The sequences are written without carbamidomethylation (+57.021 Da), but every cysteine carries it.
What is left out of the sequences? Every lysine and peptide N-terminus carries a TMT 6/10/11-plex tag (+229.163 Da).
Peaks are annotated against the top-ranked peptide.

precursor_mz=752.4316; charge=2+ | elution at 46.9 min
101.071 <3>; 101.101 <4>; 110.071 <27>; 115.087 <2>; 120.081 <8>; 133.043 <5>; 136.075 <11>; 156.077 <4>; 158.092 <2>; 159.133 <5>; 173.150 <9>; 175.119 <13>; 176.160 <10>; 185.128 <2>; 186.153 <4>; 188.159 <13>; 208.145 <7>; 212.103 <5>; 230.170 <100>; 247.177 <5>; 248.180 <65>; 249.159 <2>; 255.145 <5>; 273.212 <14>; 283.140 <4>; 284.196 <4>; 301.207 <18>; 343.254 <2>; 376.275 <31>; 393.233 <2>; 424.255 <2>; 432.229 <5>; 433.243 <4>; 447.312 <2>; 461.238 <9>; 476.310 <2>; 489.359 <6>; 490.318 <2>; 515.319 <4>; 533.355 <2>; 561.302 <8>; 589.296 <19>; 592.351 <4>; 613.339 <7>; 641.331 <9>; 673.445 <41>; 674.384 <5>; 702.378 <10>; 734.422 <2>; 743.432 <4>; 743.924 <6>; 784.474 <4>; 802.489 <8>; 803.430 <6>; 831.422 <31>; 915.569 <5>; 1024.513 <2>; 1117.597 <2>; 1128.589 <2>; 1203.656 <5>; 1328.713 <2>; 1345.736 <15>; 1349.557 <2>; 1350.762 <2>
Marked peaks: 376.275 = y1, 489.359 = y2, 673.445 = y4, 802.489 = y5, 915.569 = y6, 1203.656 = y8, 301.207 = b1, 461.238 = b2, 589.296 = b3, 702.378 = b4, 831.422 = b5, 1128.589 = b8, 784.474 = y5-H2O, 393.233 = y5-NH3²⁺, 273.212 = a1, 433.243 = a2, 561.302 = a3, 674.384 = a4, 803.430 = a5, 743.432 = parent-H2O²⁺, 743.924 = parent-NH3²⁺, 101.071 = immonium Q, 133.043 = immonium C(cam), 230.170 = cleaved tag
Sequence: ACQLEPSLK
Confidence: confident, 99%
Mods: only the fixed ones
Elemental formula: C60[13C]8H116N14[15N]2O19S
Mass error: -3.1 ppm
Matched intensity: 55%
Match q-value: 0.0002
Protein's organism: Oreochromis niloticus
Order not fixed by the main ion series: P6-S7

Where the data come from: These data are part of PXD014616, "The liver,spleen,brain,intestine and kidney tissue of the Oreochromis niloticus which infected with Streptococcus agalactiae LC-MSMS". The sample was sourced from Oreochromis niloticus niloticus. Nile tilapia were infected with a virulent Streptococcus agalactiae strain (HN016) or its attenuated passage-derived strain (YM001), alongside uninfected controls, to study how the pathogen causes acute meningitis. Host tissues were analysed by TMT-labelled quantitative proteomics with high-pH peptide fractionation. Sample details: fraction: 10. Protease for the digest: trypsin. Recorded with HCD fragmentation (instrument: Q Exactive).